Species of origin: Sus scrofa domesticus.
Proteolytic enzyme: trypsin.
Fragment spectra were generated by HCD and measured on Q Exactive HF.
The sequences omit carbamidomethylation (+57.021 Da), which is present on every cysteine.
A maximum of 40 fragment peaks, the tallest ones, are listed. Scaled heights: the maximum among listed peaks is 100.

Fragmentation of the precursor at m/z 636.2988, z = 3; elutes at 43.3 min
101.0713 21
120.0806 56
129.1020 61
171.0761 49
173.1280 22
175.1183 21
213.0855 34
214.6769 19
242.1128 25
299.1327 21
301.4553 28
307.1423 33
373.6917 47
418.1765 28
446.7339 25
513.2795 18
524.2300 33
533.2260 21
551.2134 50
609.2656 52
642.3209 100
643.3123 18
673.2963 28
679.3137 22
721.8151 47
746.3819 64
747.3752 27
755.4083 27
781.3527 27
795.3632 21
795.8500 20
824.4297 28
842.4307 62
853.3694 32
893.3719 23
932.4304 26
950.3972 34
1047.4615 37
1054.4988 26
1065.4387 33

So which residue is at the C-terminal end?
Lysine, symbol K.

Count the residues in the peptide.
16 residues in total.

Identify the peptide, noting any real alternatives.
NLREEISPDSSKN[Deamidated]ECK (98%)

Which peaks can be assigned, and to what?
[(129.1020, "y1-18"), (213.0855, "int PD"), (307.1423, "y2"), (418.1765, "y3-18"), (513.2795, "b4"), (524.2300, "y9-18^2"), (533.2260, "y9^2"), (551.2134, "y4"), (642.3209, "b5"), (679.3137, "y5"), (755.4083, "b6"), (824.4297, "b7-18"), (842.4307, "b7"), (853.3694, "y7"), (950.3972, "y8-18"), (1047.4615, "y9-18"), (1054.4988, "b9"), (1065.4387, "y9")]

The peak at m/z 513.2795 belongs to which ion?
At m/z 513.2795: b4, corresponding to the first 4 residues (NLRE), charge 1+.

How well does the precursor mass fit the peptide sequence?
Calculated m/z: 636.2986; error: +0.4 ppm.

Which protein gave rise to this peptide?
Serotransferrin (TF, P09571), residues 329 to 344 (not unique: other genes encoding it, 30).